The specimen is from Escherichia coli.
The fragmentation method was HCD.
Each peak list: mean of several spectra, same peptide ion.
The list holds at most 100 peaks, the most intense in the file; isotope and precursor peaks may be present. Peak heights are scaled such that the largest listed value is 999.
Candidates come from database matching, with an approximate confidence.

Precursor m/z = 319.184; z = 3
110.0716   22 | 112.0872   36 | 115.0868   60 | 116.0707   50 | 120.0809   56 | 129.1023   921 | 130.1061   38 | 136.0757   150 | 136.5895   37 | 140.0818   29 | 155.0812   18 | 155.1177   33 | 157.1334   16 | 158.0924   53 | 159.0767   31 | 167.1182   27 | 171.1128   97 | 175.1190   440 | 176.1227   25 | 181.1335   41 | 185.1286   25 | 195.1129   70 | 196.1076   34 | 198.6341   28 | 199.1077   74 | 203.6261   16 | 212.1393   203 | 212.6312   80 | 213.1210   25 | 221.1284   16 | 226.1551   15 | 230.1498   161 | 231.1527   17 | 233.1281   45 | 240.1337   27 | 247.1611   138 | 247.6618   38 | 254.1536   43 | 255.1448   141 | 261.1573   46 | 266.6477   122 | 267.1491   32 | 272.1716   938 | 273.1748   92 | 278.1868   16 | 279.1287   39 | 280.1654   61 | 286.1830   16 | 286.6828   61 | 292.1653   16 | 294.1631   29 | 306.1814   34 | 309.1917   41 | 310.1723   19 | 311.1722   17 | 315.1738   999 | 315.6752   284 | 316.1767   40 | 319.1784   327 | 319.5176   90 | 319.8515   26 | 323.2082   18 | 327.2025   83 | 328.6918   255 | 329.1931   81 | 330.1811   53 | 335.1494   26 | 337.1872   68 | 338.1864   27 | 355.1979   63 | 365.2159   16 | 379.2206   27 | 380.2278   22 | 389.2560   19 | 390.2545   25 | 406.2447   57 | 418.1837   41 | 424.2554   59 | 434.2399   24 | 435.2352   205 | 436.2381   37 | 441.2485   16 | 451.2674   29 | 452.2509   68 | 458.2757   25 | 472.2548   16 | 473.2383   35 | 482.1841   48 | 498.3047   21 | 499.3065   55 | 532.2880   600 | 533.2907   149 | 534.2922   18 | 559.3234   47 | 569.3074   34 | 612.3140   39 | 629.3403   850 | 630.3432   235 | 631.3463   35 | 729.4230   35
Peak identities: R-NH3 immonium (112.0872); Y immonium (136.0757); y2^2+ (136.5895); y1-NH3 (158.0924); int(PP-CO) (167.1182); a2 (171.1128); y1 (175.1190); y1 isotope (176.1227); int(PP) (195.1129); b2 (199.1077); b4-H2O^2+ (203.6261); int(TK-H2O) (212.1393); b4^2+ (212.6312); int(KP) (226.1551); int(TK) (230.1498); int(TK) isotope (231.1527); y2-NH3 (255.1448); b5^2+ (261.1573); y4^2+ (266.6477); y4^2+ isotope (267.1491); y2 (272.1716); y2 isotope (273.1748); b3-H2O (309.1917); b3-NH3 (310.1723); y5^2+ (315.1738); y5^2+ isotope (315.6752); y5^2+ 2nd isotope (316.1767); prec^3+ (319.1784); prec^3+ isotope (319.5176); prec^3+ 2nd isotope (319.8515); int(KPP) (323.2082); b3 (327.2025); y6^2+ (379.2206); b4-H2O (406.2447); b4 (424.2554); y3 (435.2352); y3 isotope (436.2381); y4 (532.2880); y4 isotope (533.2907); y4 2nd isotope (534.2922); y5-NH3 (612.3140); y5 (629.3403); y5 isotope (630.3432); y5 2nd isotope (631.3463)
Match: PTKPPYPR, probability 99%
Modifications: none
Monoisotopic mass: 954.5287 Da
Intensity explained: 69%
Cleavages seen: 6 of 7
Species: Escherichia coli
Order taken from the database: P1-T2